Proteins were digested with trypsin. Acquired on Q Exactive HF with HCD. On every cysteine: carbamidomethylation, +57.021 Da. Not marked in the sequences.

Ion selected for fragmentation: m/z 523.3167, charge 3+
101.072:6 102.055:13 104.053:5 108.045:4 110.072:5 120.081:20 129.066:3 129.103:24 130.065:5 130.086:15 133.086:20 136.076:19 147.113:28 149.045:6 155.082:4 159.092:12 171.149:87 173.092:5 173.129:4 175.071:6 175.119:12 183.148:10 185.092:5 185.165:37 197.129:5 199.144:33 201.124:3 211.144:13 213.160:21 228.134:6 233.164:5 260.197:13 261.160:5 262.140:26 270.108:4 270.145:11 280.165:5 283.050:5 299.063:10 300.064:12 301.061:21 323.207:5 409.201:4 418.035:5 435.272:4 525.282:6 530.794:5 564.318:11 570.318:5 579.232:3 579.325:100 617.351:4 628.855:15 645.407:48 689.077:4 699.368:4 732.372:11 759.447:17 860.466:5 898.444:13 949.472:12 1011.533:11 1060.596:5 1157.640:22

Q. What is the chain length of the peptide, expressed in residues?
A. 14 residues.

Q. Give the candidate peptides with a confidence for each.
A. VVIVPSLKDEEVIK
Match probability: 99%
Not ruled out: none

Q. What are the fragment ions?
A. 102.055 [immonium E], 129.103 [y1-H2O], 130.086 [y1-NH3], 147.113 [y1], 171.149 [a2], 199.144 [b2], 260.197 [y2], 530.794 [y9²⁺], 570.318 [y10-H2O²⁺], 579.325 [y10²⁺], 617.351 [y5], 628.855 [y11²⁺], 732.372 [y6], 860.466 [y7], 1060.596 [y9], 1157.640 [y10]

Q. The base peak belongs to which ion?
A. At m/z 579.325 the ion is y10²⁺, which denotes the last 10 residues (PSLKDEEVIK), charge 2+.

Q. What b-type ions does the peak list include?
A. b2.

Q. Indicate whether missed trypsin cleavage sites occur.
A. 1 in total, after K8.